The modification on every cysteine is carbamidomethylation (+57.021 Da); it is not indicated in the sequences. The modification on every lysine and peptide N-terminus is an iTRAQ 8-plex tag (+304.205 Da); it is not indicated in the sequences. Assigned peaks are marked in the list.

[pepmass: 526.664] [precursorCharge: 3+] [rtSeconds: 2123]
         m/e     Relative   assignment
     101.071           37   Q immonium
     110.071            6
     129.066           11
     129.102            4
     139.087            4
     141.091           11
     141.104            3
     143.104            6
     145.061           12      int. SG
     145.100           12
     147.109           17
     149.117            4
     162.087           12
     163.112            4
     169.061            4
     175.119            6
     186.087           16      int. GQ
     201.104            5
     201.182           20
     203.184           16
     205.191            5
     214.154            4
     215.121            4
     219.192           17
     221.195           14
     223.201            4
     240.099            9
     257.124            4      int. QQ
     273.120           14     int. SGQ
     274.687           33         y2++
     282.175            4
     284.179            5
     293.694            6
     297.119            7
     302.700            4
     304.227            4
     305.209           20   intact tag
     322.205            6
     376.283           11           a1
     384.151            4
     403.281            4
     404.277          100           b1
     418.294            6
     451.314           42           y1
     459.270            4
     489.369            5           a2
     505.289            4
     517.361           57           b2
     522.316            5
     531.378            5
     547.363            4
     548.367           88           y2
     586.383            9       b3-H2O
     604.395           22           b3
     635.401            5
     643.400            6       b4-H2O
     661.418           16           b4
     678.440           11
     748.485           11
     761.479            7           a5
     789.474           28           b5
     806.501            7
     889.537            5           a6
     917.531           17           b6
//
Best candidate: VISGQQLPK (very strong, 99%)
Modifications: only the fixed ones
Theoretical neutral mass: 1576.9762 Da
Explained intensity: 64%
Cleavages seen: 8 of 8
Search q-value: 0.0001
Neutral mass: 1576.970 Da
Order taken from the database: none

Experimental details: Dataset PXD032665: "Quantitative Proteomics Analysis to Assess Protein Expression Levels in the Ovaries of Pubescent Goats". Source species: Capra hircus. Conditions of this sample: strain: Anhui white goat; material: ovary; itraq mix: prepubertal and pubertal ovaries. Proteolysis was carried out with trypsin. Analysis was carried out on Q Exactive HF.